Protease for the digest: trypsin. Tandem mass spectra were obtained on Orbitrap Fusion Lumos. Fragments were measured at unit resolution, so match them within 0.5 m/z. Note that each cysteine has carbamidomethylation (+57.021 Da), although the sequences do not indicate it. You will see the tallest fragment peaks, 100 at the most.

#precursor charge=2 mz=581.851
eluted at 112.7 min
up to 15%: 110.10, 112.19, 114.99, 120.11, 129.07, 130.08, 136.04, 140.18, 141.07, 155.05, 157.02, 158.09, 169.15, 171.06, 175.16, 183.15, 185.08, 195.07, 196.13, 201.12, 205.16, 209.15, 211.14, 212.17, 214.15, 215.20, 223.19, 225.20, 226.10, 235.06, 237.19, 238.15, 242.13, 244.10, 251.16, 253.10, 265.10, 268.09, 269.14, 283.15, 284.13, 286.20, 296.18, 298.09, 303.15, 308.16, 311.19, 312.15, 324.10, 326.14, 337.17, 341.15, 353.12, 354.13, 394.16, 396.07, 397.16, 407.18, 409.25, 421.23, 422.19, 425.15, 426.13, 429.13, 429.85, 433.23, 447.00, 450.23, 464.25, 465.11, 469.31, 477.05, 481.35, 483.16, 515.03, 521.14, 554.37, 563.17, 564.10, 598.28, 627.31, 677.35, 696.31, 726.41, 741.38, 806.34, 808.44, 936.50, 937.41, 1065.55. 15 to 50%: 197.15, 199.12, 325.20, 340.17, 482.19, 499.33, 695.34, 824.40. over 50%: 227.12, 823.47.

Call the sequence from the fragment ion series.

The precursor has m/z 581.851 and charge 2+, which gives a neutral mass of 1161.687 Da.

Series: y; read from: C-terminus; start: water plus a proton (19.018):
y2 303.15: +284.13 = a gap, perhaps F + H, or H + M(+15.99), or K/Q + R
y4 499.33: +196.18 = a gap, perhaps P + V
y5 627.31: +127.98 = K/Q
y6 726.41: +99.10 = V
y7 823.47: +97.06 = P
y8 936.50: +113.03 = L/I
y9 1065.55: +129.05 = E
Going from the last y ion to the whole peptide (MH+): 97.14 = P

b ladder, read from the N-terminal end, beginning with a proton (1.007):
b2 227.12: +226.11 = a gap, perhaps E + P, or L/I + L/I
b3 340.17: +113.05 = L/I

Reading, N- to C-terminus: PELPV(K/Q){196.18}{284.13} (unresolved stretches are given as masses). I and L are not distinguished.

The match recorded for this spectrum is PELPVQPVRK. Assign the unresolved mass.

Gap 196.18 -> PV (196.121)
Gap 284.13 -> RK (284.196)
Calculated mass 1161.687 Da; observed 1161.687 Da.

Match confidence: almost certain, 99%
Annotation: 303.15 -> y2 | 499.33 -> y4 | 627.31 -> y5 | 726.41 -> y6 | 823.47 -> y7 | 936.50 -> y8 | 1065.55 -> y9 | 227.12 -> b2 | 340.17 -> b3 | 129.07 -> y1-18 | 286.20 -> y2-17 | 481.35 -> y4-18 | 209.15 -> b2-18 | 199.12 -> a2 | 312.15 -> a3 | 409.25 -> a4 | 824.40 -> y7 13C